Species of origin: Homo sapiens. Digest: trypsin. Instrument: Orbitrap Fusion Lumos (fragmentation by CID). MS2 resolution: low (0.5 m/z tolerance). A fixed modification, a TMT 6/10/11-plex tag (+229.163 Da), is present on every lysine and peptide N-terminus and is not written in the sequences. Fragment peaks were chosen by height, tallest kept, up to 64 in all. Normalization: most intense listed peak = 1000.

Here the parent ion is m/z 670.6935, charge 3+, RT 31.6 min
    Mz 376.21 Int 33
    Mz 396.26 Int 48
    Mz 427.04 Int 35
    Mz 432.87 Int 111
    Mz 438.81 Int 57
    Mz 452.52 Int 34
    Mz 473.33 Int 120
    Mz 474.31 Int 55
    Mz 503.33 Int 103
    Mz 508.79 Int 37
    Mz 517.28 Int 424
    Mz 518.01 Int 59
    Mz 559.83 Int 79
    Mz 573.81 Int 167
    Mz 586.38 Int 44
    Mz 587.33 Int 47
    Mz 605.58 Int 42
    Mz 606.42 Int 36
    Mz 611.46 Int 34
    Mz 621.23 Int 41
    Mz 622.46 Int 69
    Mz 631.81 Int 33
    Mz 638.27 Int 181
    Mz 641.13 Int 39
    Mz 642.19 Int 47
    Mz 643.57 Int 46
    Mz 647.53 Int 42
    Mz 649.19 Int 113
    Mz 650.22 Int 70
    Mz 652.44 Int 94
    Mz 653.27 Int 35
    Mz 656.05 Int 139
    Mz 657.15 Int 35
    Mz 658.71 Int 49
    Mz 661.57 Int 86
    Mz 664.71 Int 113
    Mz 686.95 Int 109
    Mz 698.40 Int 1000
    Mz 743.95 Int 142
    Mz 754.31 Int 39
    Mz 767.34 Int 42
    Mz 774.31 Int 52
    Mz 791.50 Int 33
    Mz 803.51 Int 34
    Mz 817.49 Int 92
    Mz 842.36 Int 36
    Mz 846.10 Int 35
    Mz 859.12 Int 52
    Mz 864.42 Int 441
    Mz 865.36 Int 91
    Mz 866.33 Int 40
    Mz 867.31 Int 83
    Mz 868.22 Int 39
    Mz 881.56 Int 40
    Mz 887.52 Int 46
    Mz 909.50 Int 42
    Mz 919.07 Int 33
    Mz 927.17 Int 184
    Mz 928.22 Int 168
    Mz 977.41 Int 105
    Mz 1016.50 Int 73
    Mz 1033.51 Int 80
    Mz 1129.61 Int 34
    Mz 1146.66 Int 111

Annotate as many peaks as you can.
y5 (638.27), y6 (767.34), y7 (864.42), y7^2+ (432.87), y8 (977.41), b4 (791.50), b6 (1033.51), b6^2+ (517.28), b7 (1146.66), b7^2+ (573.81), b8^2+ (622.46), b9^2+ (686.95), b10^2+ (743.95), b11^2+ (817.49), y5-NH3 (621.23), b6-NH3 (1016.50), b7-NH3 (1129.61), precursor-H2O^3+ (664.71), y7 13C (865.36)

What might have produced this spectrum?
NRYQLEIPENFTTR (confidence 99%)

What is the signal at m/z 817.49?
m/z 817.49 is labelled b11^2+, which refers to the first 11 residues (NRYQLEIPENF), charge 2+.

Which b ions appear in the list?
b4, b6, b7, b8, b9, b10 and b11.

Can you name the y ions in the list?
y5, y6, y7 and y8.

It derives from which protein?
DNA mismatch repair protein Msh6 (MSH6, P52701), residues 975 to 988.